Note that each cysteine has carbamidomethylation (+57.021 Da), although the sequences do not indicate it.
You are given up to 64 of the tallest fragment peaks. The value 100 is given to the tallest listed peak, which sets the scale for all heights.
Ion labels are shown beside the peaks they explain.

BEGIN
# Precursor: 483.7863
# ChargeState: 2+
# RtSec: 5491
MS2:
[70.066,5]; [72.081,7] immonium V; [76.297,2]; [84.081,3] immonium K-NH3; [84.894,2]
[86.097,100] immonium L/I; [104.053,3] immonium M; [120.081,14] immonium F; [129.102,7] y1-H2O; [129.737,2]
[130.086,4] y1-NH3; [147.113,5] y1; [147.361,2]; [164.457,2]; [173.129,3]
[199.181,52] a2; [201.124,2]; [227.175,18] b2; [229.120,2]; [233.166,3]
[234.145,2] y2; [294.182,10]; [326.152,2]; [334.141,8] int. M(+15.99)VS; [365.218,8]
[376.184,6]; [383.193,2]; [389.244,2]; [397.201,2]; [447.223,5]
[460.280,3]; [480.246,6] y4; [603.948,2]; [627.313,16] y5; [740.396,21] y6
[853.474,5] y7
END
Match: LILFM(+15.99)VSK 0.99
PTMs: oxidation on M5; Monoisotopic mass: 965.5620 Da; Error: -4.1 ppm; Explained intensity: 80%; Bond coverage: 6 of 7; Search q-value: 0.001; Protein: Beta-alanine-activating enzyme (AASDH, Q4L235); Order not fixed by the main ion series: M5-V6

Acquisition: The sample is from Homo sapiens. Cleaved with trypsin. The instrument was Q Exactive HF.